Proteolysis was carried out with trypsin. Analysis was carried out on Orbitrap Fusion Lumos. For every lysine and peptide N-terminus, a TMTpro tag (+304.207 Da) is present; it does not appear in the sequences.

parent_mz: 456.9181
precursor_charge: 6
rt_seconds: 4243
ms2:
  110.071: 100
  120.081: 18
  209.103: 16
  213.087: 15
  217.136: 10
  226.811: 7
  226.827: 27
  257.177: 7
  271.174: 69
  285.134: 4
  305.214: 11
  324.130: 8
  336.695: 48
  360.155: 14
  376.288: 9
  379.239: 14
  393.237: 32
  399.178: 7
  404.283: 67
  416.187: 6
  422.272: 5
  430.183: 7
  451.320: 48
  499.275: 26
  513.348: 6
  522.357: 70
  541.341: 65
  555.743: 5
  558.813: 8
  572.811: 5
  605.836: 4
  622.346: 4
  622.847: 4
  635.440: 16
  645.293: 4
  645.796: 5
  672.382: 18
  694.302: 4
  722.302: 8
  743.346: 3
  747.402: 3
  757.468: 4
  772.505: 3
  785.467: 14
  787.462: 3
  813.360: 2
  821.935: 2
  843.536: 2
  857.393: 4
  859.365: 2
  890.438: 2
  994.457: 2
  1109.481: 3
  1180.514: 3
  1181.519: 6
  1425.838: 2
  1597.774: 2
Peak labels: 451.320 is y1, 522.357 is y2, 635.440 is y3, 772.505 is y4, 843.536 is y5, 422.272 is y5²⁺, 747.402 is y10²⁺, 404.283 is b1, 541.341 is b2, 271.174 is b2²⁺, 672.382 is b3, 336.695 is b3²⁺, 785.467 is b4, 393.237 is b4²⁺, 499.275 is b6²⁺, 572.811 is b7²⁺, 622.346 is b8²⁺, 376.288 is a1, 513.348 is a2, 757.468 is a4, 209.103 is int AH, 213.087 is int PD, 285.134 is int HF, 360.155 is int PDF, 743.346 is int PDFVHF, 110.071 is imm. H, 120.081 is imm. F, 305.214 is cleaved tag, 622.847 is b8²⁺+i
Top candidate: VHMLPDFVHFN(+0.98)HNAHIAK
ID confidence: likely, 75%
Not ruled out: VHMLPDFVHFNHN(+0.98)AHIAK [unlikely, 20%]
Localization is not certain.
Precursor neutral mass: 2735.465 Da